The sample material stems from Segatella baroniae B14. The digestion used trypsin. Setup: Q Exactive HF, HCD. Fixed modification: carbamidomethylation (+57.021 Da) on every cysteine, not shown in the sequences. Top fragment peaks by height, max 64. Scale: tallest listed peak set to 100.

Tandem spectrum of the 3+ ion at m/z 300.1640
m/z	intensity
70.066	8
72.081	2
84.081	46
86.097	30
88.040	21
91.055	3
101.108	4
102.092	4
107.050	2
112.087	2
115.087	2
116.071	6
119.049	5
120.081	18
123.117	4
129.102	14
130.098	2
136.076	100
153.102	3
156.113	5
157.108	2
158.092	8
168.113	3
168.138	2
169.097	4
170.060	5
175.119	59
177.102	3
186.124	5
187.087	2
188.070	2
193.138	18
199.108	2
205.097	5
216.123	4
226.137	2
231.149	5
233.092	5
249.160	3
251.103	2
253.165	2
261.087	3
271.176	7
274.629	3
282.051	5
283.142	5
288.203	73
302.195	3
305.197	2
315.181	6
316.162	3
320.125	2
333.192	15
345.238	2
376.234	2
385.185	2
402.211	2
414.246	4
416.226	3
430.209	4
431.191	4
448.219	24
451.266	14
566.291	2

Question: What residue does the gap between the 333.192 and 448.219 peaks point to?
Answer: Taking the difference yields 115.027, in agreement with aspartate (D), residue mass 115.027.

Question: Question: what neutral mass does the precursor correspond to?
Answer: The m/z less the proton mass (1.00728), all multiplied by 3, is 897.470 Da.

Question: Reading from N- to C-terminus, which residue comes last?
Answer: R = arginine.

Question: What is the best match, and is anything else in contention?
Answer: KGFDYLR (prob. 99%)

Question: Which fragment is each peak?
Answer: 136.08 is imm(Y); 288.20 is y_2; 175.12 is y_1; 84.08 is imm(K-NH3); 86.10 is imm(L/I); 448.22 is b_4; 88.04 is imm(D); 120.08 is imm(F); 333.19 is b_3; 451.27 is y_3; 158.09 is y_1-NH3; 271.18 is y_2-NH3; 315.18 is b_3-H2O; 186.12 is b_2; 205.10 is int. GF; 169.10 is b_2-NH3; 431.19 is b_4-NH3; 430.21 is b_4-H2O; 101.11 is a_1; 177.10 is int. GF-CO; 316.16 is b_3-NH3; 168.11 is b_2-H2O; 305.20 is a_3; 112.09 is imm(R-NH3); 320.13 is int. GFD; 226.14 is y_3²⁺; 566.29 is y_4; 157.11 is y_1-H2O

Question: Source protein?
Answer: Putative lipoprotein (PBR_0364, D8DY15), residues 357 to 363.

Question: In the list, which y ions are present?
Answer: y1, y2, y3 and y4.